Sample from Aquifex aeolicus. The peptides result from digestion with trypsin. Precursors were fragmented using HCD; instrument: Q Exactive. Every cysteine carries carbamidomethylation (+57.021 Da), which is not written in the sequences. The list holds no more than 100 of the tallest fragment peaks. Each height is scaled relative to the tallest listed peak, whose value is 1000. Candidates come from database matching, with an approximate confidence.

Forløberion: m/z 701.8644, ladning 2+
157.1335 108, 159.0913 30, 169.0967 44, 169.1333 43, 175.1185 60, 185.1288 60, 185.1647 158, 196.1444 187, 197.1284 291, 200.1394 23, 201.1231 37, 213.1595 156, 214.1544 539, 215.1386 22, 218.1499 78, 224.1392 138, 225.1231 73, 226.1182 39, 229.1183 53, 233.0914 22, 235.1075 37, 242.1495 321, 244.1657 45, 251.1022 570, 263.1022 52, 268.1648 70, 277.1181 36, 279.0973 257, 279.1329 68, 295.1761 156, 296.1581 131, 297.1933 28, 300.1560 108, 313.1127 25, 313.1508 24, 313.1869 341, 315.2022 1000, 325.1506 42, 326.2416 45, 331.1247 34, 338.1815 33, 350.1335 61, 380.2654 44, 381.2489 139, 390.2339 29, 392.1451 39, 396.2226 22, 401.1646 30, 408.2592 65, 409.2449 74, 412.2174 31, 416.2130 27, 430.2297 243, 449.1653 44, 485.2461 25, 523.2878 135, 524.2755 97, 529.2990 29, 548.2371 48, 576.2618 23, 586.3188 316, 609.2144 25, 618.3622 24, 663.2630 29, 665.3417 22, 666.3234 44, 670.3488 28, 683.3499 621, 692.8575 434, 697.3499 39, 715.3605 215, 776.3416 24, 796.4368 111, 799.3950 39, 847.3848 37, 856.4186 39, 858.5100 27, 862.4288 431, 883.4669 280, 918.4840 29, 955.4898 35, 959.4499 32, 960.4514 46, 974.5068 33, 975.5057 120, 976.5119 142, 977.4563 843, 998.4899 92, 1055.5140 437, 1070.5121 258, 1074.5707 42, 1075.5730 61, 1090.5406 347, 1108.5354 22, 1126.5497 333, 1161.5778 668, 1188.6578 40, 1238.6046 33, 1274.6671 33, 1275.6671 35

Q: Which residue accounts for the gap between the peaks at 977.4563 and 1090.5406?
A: The difference is 113.0843, which corresponds to leucine or isoleucine (L/I), residue mass 113.0841.

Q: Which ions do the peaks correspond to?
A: 157.1335 (internal-LA-CO), 169.0967 (internal-PA), 185.1288 (internal-LA), 200.1394 (y2-H2O), 201.1231 (y2-NH3), 214.1544 (a2), 218.1499 (y2), 224.1392 (b2-H2O), 225.1231 (b2-NH3), 229.1183 (internal-ID), 235.1075 (internal-DF-CO), 242.1495 (b2), 263.1022 (internal-DF), 277.1181 (internal-FE), 295.1761 (b3-H2O), 296.1581 (b3-NH3), 297.1933 (y3-H2O), 300.1560 (internal-AID), 313.1869 (b3), 315.2022 (y3), 392.1451 (internal-DFE), 401.1646 (internal-EGVD), 408.2592 (b4-H2O), 409.2449 (b4-NH3), 412.2174 (y4-H2O), 430.2297 (y4), 449.1653 (internal-DFEG), 523.2878 (b5-H2O), 524.2755 (b5-NH3), 529.2990 (y5), 586.3188 (y6), 670.3488 (b6-H2O), 692.8575 (prec-H2O(2+)), 697.3499 (y7-H2O), 715.3605 (y7), 799.3950 (b7-H2O), 856.4186 (b8-H2O), 862.4288 (y8), 955.4898 (b9-H2O), 959.4499 (y9-H2O), 977.4563 (y9), 1070.5121 (b10-H2O), 1090.5406 (y10), 1161.5778 (y11), 1238.6046 (b12-H2O), 1274.6671 (y12), 1275.6671 (y12 isotope)

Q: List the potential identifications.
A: QLAIDFEGVDPAK
P(correct): 99%
Probable second peptide in the scan: DYAGDSLPTFYR, charge 2, m/z 702.82; its peaks: 175.1185 (y1), 279.0973 (b2), 338.1815 (y2), 350.1335 (b3), 609.2144 (b6), 683.3499 (y5), 796.4368 (y6), 883.4669 (y7), 998.4899 (y8), 1055.5140 (y9), 1126.5497 (y10)